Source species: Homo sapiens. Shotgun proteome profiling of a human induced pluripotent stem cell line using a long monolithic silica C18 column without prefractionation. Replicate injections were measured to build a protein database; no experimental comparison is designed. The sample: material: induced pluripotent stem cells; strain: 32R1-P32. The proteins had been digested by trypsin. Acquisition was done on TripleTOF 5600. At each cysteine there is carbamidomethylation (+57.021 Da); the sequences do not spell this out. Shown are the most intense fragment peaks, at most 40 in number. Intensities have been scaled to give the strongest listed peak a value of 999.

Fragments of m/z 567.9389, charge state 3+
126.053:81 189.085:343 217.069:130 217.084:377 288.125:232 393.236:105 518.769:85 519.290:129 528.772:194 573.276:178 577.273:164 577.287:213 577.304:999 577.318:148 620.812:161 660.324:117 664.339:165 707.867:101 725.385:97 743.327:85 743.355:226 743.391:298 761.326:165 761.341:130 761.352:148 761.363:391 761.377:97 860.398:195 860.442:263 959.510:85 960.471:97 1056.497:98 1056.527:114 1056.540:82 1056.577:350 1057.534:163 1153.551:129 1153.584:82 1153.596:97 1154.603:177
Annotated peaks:
m/z 573.28: y5
m/z 761.35: y7 +TS
m/z 1056.54: y10 +PVV
m/z 528.77: y10^2+
m/z 1153.60: y11 +P
m/z 577.30: y11^2+
m/z 620.81: y12^2+ +S
m/z 664.34: y13^2+ +S
m/z 743.36: y15^2+ +AS
m/z 217.08: b2 +SE
m/z 288.13: b3 +A
m/z 743.33: b8
m/z 189.09: a2
Peptide: SEASSSPPVVTSSSHSR
Confidence in the match: 0.99
Chemical formula: C68H112N22O29; Calculated mass: 1700.7966 Da; Matched intensity: 44%; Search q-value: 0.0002; Protein: Transcription factor SOX-2 (SOX2, P48431); Protein positions: 246-262; Protein's organism: Homo sapiens; Measured neutral mass: 1700.795 Da